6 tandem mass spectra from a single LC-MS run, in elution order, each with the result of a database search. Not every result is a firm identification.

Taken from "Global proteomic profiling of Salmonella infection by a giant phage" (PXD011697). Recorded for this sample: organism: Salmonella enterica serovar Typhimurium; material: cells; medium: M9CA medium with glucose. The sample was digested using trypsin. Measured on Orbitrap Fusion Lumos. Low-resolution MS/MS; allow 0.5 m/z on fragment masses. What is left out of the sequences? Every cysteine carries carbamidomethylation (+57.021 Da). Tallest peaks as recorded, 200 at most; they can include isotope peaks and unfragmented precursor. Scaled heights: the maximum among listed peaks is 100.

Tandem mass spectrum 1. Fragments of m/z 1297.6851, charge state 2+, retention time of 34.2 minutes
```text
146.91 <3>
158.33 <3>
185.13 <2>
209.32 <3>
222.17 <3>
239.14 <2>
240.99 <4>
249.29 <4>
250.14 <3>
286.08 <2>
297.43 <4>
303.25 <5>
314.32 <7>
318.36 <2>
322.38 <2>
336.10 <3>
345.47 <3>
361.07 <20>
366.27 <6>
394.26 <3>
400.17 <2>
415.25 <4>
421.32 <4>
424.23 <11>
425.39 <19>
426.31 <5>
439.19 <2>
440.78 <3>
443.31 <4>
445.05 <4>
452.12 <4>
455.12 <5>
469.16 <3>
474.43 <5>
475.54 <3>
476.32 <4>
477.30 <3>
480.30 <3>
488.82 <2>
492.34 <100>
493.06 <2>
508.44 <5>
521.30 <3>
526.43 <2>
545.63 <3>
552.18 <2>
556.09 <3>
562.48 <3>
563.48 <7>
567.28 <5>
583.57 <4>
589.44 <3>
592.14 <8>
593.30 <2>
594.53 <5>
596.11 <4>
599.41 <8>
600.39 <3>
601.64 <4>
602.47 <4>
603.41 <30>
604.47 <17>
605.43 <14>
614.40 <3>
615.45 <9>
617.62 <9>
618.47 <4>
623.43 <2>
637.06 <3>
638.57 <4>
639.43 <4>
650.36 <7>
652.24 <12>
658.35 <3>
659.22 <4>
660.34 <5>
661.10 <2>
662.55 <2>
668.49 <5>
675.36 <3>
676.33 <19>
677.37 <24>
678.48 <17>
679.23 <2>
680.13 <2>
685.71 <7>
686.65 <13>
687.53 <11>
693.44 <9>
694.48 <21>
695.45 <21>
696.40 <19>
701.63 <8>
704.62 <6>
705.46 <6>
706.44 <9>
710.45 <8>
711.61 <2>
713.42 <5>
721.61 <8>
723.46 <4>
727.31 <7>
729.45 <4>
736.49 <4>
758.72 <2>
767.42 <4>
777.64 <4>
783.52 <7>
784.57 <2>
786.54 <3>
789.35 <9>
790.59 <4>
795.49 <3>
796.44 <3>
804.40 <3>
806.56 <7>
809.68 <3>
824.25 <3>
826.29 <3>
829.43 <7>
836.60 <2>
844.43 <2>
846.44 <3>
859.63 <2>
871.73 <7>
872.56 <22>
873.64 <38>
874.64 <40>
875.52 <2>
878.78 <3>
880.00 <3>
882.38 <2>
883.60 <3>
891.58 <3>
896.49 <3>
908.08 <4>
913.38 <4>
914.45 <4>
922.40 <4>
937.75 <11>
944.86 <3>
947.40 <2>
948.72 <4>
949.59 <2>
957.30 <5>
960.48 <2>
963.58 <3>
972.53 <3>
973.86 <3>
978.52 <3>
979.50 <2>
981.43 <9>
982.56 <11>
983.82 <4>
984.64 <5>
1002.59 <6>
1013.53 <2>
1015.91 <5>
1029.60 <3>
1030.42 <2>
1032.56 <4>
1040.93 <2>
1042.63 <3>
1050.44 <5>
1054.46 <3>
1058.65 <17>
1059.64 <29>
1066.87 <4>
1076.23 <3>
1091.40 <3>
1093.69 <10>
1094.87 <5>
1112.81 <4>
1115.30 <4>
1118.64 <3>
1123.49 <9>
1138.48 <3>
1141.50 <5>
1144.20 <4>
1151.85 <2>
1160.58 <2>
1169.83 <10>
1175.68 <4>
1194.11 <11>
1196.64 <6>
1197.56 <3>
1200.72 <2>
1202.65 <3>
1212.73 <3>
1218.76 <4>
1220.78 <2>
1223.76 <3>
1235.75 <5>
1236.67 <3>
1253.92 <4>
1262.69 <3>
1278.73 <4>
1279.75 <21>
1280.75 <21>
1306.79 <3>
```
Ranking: none found
Precursor neutral mass: 2593.356 Da

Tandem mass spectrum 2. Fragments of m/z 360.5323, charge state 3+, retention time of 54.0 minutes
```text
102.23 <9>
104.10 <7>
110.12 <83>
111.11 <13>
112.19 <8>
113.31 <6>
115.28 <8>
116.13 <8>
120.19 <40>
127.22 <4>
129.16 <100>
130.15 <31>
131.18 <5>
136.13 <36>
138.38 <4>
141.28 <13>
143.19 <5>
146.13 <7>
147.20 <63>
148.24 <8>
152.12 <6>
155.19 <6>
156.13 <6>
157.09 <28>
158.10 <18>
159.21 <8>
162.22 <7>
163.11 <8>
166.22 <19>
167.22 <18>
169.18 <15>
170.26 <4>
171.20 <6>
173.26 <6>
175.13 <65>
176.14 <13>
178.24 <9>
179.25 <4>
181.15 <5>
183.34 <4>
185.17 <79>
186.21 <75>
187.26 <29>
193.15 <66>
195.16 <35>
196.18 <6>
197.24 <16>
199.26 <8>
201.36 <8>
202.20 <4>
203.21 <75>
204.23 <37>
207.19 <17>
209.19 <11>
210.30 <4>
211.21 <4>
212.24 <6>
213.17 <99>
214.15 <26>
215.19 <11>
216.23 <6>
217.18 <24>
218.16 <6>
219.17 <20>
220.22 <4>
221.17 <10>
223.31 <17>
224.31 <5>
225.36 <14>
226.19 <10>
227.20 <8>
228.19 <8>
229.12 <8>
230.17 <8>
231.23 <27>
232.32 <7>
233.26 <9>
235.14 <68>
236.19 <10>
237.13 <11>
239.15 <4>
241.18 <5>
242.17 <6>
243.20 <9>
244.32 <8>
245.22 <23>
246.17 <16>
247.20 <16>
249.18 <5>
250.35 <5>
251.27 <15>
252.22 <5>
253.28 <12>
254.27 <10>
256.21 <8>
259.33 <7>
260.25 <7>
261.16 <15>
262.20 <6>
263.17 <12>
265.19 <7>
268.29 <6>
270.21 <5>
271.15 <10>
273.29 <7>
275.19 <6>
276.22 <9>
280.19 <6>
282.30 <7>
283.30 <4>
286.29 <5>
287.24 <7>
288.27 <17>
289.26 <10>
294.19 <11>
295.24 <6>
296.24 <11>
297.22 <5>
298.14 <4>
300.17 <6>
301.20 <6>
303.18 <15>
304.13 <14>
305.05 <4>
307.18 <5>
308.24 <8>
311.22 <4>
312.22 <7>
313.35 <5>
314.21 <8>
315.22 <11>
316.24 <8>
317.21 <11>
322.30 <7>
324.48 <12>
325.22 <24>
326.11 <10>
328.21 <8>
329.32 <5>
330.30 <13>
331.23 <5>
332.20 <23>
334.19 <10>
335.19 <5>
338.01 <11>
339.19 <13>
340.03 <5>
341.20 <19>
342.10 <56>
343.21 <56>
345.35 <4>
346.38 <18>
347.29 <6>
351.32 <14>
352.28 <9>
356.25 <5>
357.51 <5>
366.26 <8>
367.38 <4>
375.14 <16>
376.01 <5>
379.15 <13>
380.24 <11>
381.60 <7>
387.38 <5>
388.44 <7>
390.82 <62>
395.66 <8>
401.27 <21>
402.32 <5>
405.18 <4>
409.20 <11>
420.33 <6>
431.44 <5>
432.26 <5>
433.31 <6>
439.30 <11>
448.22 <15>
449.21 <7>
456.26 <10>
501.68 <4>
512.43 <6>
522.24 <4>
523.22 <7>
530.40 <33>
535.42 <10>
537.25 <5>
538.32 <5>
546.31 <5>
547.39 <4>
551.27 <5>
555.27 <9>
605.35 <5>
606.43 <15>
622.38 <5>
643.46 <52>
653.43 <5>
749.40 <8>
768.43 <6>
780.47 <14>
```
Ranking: unknown
Precursor neutral mass: 1078.575 Da

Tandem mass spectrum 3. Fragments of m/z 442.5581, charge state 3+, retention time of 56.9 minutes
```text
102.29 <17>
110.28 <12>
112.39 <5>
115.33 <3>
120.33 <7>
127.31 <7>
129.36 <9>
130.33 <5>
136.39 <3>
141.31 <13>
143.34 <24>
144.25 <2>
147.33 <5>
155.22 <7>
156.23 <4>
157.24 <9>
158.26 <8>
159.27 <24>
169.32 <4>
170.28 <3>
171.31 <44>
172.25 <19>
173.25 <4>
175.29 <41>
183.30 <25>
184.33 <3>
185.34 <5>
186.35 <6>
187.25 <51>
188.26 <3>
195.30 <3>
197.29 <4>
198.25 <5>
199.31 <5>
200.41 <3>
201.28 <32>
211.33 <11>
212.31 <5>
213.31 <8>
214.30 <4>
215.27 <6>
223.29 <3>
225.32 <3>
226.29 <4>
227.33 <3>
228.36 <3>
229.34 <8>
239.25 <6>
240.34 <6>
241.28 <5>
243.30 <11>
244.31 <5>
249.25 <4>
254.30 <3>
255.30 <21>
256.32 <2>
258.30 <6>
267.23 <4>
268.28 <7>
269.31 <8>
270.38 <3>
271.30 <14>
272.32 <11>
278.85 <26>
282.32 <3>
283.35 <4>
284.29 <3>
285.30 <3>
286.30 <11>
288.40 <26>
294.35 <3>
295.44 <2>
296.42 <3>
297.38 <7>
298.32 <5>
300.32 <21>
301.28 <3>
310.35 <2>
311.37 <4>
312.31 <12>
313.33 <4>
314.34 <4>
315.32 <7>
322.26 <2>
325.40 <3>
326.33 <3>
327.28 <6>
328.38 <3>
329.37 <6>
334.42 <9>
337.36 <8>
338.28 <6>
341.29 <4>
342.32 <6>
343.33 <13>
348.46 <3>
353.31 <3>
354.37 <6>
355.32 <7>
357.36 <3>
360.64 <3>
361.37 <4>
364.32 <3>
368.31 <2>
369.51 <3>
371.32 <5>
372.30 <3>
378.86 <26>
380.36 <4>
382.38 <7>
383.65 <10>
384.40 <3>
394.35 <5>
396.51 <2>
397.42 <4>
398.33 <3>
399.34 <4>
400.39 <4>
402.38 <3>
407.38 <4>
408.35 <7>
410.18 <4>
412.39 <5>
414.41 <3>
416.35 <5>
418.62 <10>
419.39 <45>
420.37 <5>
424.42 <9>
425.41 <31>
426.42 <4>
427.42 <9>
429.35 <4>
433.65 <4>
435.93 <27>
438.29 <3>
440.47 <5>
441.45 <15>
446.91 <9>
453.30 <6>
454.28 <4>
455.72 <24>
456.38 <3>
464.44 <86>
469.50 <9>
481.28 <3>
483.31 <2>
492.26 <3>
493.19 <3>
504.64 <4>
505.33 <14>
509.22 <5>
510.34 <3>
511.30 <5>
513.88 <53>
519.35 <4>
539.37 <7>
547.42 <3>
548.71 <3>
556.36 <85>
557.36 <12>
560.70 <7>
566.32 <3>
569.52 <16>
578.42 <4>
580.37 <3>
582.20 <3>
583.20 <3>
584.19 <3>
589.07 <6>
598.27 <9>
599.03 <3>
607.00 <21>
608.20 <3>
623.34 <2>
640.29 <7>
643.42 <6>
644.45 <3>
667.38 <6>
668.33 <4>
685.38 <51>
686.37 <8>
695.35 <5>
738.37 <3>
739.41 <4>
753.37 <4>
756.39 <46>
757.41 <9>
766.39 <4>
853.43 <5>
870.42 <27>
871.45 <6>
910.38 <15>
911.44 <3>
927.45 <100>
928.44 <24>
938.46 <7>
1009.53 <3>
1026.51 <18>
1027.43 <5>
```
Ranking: no reliable match
Precursor neutral mass: 1324.652 Da

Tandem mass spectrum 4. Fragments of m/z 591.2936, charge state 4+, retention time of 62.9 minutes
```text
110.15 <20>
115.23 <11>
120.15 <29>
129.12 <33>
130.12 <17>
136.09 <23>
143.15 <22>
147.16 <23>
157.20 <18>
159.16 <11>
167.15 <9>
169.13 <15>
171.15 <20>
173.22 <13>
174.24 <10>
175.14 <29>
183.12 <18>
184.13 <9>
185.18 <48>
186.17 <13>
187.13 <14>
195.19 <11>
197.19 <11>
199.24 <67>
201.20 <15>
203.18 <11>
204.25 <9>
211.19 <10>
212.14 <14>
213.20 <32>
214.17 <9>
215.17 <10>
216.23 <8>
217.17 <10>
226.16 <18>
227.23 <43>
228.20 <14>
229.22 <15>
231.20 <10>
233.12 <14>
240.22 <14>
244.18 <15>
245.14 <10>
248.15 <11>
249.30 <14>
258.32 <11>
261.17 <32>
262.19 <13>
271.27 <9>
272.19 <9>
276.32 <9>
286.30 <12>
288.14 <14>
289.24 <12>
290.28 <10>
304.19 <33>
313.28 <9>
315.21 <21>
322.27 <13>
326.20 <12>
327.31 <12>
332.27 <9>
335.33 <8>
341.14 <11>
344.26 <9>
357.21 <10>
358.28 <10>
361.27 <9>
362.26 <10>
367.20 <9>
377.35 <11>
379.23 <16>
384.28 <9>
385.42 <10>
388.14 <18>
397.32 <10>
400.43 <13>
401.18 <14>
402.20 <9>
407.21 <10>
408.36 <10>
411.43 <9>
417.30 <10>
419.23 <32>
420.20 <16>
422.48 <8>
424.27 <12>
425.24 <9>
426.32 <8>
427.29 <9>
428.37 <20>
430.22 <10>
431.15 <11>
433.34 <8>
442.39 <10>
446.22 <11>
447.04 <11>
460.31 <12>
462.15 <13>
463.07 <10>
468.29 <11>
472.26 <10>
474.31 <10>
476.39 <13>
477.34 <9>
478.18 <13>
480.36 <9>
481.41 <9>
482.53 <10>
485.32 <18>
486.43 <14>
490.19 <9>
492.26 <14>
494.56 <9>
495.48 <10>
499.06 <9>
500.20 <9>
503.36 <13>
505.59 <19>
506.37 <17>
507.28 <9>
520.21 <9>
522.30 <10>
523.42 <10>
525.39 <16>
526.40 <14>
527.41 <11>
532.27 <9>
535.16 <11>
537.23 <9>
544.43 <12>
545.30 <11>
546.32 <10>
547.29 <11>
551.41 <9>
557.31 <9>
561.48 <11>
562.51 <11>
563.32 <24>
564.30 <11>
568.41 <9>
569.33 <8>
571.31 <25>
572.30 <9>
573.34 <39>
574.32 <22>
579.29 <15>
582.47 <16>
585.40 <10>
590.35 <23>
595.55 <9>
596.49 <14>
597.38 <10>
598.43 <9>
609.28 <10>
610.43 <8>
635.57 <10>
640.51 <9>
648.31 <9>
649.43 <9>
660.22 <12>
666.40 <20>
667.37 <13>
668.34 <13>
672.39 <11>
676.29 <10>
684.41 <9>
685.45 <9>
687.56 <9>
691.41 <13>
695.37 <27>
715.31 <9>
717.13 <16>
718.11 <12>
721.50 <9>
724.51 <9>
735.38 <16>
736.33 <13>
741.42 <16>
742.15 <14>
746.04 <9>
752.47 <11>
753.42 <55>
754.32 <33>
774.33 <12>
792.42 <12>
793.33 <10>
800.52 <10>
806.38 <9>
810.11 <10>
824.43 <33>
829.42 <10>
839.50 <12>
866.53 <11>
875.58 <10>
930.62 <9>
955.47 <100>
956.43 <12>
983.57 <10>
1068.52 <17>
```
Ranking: unidentified
Precursor neutral mass: 2361.145 Da

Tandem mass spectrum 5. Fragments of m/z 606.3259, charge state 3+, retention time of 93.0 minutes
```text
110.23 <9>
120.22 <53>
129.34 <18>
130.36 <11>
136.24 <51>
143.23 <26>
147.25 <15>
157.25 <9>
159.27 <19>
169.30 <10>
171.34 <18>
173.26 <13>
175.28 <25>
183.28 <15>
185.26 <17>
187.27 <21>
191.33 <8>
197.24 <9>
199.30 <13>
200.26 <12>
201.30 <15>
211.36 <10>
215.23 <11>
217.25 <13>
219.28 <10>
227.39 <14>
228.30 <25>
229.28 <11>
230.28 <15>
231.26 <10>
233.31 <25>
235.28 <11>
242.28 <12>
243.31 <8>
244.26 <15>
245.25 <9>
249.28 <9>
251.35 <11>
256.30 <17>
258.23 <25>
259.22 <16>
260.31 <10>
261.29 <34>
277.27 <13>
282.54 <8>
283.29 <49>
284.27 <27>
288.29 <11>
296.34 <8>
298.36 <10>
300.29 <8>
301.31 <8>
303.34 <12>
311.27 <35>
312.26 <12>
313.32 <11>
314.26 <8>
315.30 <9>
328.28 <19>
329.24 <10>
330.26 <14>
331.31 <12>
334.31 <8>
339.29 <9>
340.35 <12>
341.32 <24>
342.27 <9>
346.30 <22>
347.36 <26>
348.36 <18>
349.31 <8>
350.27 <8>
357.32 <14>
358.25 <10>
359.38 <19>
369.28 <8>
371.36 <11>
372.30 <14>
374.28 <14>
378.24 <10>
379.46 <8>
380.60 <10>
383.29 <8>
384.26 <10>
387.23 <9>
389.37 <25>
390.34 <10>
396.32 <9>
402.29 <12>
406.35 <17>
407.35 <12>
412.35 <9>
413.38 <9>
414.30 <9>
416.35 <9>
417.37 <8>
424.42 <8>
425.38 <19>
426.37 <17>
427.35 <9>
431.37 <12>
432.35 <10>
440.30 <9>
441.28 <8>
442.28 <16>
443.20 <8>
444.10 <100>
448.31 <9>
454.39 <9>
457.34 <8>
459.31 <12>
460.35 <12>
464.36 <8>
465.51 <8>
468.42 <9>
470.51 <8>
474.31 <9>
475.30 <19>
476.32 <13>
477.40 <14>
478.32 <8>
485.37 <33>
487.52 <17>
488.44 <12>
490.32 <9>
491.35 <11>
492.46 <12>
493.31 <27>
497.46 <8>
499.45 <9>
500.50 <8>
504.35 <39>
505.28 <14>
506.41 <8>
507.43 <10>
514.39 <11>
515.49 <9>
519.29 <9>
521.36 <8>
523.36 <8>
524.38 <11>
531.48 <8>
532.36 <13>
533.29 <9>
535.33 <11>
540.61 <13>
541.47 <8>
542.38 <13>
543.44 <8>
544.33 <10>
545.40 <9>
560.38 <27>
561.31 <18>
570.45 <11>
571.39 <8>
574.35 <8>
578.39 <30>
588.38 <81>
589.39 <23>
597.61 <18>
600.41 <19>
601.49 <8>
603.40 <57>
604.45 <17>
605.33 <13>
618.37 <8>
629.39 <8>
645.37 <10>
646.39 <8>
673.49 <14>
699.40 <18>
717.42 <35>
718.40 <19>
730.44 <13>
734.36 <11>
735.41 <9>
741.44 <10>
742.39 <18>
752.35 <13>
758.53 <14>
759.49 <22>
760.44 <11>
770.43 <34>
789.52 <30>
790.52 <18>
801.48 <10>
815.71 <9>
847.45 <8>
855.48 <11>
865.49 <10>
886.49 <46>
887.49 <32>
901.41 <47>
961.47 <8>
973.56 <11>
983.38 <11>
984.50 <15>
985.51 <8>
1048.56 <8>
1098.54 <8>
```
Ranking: none found
Precursor neutral mass: 1815.956 Da

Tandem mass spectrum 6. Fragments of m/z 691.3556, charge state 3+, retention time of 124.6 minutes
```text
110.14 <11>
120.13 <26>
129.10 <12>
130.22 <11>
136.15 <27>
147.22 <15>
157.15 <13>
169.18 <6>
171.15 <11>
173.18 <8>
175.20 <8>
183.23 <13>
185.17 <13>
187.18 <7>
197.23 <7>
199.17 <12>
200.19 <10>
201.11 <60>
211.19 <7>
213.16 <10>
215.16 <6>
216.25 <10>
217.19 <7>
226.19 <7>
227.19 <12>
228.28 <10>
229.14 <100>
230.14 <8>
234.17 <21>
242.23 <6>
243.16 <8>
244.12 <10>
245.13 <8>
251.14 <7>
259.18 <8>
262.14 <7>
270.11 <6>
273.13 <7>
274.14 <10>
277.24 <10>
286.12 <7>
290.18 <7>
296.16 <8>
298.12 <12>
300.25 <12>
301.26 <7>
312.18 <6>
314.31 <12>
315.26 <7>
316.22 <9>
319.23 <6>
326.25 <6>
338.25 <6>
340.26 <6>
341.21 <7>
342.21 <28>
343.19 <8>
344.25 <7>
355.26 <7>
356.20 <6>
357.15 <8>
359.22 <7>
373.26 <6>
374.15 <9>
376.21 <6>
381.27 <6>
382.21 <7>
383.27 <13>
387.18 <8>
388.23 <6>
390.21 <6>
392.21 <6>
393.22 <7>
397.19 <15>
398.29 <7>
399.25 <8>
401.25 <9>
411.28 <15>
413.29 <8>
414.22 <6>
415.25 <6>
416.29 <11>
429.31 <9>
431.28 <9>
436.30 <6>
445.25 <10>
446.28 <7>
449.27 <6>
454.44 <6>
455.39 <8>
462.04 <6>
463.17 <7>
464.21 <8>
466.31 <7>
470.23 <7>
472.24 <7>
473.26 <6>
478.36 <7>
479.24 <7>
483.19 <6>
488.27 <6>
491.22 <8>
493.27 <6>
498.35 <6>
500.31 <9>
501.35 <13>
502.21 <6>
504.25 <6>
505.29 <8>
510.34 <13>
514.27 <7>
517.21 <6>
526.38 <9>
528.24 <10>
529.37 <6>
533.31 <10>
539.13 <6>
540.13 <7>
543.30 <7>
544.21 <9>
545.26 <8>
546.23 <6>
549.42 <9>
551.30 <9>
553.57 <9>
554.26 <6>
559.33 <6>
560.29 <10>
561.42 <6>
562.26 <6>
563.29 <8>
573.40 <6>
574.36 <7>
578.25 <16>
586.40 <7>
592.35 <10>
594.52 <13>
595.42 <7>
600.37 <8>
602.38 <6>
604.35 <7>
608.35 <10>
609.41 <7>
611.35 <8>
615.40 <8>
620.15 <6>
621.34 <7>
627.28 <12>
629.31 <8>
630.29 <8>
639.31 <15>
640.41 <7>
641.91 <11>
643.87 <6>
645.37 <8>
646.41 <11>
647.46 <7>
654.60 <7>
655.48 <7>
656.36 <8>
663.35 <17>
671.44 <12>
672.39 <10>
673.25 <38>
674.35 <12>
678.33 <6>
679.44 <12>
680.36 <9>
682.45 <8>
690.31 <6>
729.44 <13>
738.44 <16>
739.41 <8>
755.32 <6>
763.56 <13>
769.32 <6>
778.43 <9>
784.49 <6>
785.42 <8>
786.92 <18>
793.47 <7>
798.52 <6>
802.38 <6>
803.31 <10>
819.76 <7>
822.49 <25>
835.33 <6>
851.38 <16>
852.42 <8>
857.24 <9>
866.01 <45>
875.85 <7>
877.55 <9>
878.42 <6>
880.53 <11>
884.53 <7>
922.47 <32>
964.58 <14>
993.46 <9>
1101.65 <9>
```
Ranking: unidentified
Precursor neutral mass: 2071.045 Da